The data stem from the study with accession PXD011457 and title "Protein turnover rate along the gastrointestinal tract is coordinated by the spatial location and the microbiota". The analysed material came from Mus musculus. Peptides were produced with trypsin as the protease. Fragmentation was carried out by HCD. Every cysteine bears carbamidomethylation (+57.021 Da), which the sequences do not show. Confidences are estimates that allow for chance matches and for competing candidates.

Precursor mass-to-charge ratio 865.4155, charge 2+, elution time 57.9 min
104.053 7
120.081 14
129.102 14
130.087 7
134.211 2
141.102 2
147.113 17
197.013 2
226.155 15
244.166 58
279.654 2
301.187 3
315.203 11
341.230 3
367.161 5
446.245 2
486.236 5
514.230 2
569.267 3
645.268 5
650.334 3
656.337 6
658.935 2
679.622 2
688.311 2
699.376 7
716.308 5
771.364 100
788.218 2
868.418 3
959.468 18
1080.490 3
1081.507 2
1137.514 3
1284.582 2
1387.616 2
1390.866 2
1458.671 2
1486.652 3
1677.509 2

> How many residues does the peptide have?
Its length is 16 residues.

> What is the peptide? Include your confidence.
LAREGEDPPDGFMAPK
Conf.: very strong
Runners-up: none close

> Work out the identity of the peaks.
b7 = 771.364 | y2 = 244.166 | y9 = 959.468 | y1 = 147.113 | y2-H2O = 226.155 | y1-H2O = 129.102 | Imm-F = 120.081 | y3 = 315.203 | Imm-M = 104.053 | y1-NH3 = 130.087 | b6 = 656.337 | internal PPDG = 367.161 | internal PPDGFM = 645.268 | b11²⁺ = 569.267 | b11 = 1137.514 | b14 = 1486.652 | y6 = 650.334 | b3 = 341.230 | b10 = 1080.490 | b8 = 868.418 | internal PPDGF = 514.230 | a14 = 1458.671 | y4 = 446.245 | b12 = 1284.582

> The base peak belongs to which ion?
The peak at m/z 771.364 comes from b7, that is, the first 7 residues (LAREGED), charge 1+.

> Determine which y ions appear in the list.
y1, y2, y3, y4, y6 and y9.

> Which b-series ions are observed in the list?
b3, b6, b7, b8, b10, b11, b12 and b14.

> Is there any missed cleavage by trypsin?
1 found, after R3.